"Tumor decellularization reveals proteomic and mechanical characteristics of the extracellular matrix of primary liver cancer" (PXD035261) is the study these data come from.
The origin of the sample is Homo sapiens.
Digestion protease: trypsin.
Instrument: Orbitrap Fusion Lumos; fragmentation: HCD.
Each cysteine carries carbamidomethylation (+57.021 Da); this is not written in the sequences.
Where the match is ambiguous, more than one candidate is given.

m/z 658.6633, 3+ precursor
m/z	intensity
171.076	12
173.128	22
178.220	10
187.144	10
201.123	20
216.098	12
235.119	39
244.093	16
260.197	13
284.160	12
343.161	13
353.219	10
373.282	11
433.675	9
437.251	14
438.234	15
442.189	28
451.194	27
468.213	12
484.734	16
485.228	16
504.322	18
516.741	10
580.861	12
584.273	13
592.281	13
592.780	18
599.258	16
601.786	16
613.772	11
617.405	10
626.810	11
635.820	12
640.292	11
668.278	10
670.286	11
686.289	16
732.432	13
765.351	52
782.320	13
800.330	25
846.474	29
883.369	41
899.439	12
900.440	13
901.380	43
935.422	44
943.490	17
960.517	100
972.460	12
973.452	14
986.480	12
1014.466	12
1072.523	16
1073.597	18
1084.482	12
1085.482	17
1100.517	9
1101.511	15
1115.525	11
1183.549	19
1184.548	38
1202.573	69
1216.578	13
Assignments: 260.197 (y2 +IK), 373.282 (y3 +L), 187.144 (y3++), 504.322 (y4 +M), 617.405 (y5 +I), 732.432 (y6 +D), 846.474 (y7 +N), 960.517 (y8 +N), 1073.597 (y9 +L), 235.119 (b2 +HP), 599.258 (b5 +SYN), 686.289 (b6 +S), 800.330 (b7 +N), 901.380 (b8 +T), 451.194 (b8++), 1014.466 (b9 +L), 943.490 (y8-NH3), 668.278 (b6-H2O), 782.320 (b7-H2O), 883.369 (b8-H2O), 442.189 (b8-H2O++), 670.286 (b12-H2O++), 216.098 (NT internal), 343.161 (NDI internal)
Call: HPSYNSNTLNNDIMLIK [very strong]
Chemical formula: C85H136N24O28S | Precursor error: +0.2 ppm | Explained intensity: 44% | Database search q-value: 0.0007 | Organism: Bos taurus | Observed mass: 1972.968 Da | Termini: one end was not made by the enzyme